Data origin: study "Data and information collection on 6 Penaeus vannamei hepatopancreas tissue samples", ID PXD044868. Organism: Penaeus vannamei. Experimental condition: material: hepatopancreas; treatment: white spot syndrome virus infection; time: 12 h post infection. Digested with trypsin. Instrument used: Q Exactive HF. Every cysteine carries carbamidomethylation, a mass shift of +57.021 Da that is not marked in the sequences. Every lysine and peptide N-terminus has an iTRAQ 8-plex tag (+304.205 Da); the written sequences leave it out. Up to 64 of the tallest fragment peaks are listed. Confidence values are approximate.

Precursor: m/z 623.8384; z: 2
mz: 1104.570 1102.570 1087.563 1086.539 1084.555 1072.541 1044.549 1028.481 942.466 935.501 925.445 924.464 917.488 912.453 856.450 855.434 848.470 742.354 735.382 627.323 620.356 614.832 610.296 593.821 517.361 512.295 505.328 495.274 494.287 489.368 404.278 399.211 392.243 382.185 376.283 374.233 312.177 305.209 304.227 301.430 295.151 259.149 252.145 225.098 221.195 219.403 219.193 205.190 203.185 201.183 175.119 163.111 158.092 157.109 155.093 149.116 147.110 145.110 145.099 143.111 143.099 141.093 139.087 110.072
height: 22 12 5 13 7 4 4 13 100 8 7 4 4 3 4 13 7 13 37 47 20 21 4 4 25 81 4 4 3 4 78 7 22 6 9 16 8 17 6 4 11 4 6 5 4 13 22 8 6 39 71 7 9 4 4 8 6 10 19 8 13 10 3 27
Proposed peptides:
* SIDDLSHR (prob. 99%)
PTMs: only the fixed ones; Mass error: +0.2 ppm; Share of listed intensity explained: 44%; Backbone bonds with an ion: 7 of 7; Order not fixed by the main ion series: none
Annotated peaks:
  110.07 immonium H
  157.11 y(1)-H2O
  158.09 y(1)-NH3
  175.12 y(1)
  225.10 SH internal
  295.15 y(2)-NH3
  312.18 y(2)
  382.19 y(3)-NH3
  392.24 b(1)
  399.21 y(3)
  494.29 y(4)-H2O
  495.27 y(4)-NH3
  505.33 b(2)
  512.30 y(4)
  610.30 y(5)-NH3
  614.83 parent-H2O²⁺
  620.36 b(3)
  627.32 y(5)
  735.38 b(4)
  742.35 y(6)
  848.47 b(5)
  855.43 y(7)
  917.49 b(6)-H2O
  935.50 b(6)